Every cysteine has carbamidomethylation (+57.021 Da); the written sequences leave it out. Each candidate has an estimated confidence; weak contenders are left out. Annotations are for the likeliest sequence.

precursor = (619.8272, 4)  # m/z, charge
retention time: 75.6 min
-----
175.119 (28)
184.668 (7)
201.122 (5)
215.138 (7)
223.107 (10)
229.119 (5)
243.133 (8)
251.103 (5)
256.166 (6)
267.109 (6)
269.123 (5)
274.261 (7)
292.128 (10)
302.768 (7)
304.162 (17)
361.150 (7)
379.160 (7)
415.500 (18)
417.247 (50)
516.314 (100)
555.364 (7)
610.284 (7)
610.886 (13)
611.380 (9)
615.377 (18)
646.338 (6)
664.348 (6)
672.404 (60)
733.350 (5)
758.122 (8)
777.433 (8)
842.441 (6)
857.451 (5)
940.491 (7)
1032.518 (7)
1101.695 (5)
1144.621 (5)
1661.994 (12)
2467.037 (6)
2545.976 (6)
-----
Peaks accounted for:
* 175.119 = y(1)
* 304.162 = y(2)
* 417.247 = y(3)
* 516.314 = y(4)
* 615.377 = y(5)
* 672.404 = y(6)
* 251.103 = b(2)
* 379.160 = b(3)
* 361.150 = b(3)-H2O
* 223.107 = a(2)
* 201.122 = LS internal
* 215.138 = LE-CO internal
* 229.119 = ID internal
* 243.133 = LE internal
* 256.166 = GVV internal
* 292.128 = QY internal
Call: YSQYIDALQHVLSTGQGVVLER (good, 90%)
Mods: none
Molecular formula: C110H174N30O35
Calculated monoisotopic mass: 2475.2758 Da
Explained intensity: 66%
Backbone bonds with an ion: 8 of 21
Organism: Drosophila melanogaster
Residues the ladder does not order: Y1-S2, Y4-Q16

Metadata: The analysed material came from Drosophila melanogaster. The sample: material: flight muscle. The sample was digested using trypsin. Data were collected with HCD fragmentation on Q Exactive HF.